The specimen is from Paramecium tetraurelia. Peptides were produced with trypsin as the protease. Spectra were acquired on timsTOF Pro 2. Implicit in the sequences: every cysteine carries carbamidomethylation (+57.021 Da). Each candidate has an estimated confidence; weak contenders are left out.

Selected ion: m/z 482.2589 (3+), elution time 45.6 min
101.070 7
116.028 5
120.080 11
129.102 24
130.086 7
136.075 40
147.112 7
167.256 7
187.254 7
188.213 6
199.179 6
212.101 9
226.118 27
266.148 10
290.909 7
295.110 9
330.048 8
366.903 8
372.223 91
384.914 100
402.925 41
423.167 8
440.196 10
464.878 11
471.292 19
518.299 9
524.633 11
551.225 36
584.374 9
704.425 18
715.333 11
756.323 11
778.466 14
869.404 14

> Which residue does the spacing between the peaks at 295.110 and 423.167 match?
Observed difference: 128.057. Matching residue: glutamine (Q). Residue mass: 128.059.

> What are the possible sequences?
M[+15.9949]FQQPNVLVPQK (confidence 99%)

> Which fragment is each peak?
- 147.112: y1
- 372.223: y3
- 471.292: y4
- 584.374: y5
- 295.110: b2
- 423.167: b3
- 551.225: b4
- 129.102: y1-18
- 130.086: y1-17
- 101.070: immonium Q
- 120.080: immonium F

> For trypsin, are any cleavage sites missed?
Missed sites: 0.

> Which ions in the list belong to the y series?
y1, y3, y4 and y5.

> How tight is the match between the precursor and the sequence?
The m/z calculates to 482.2588, so the error is +0.3 ppm.

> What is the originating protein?
PiggyBac transposable element-derived protein domain-containing protein (GSPATT00012475001, A0D1N4), residues 999 to 1010.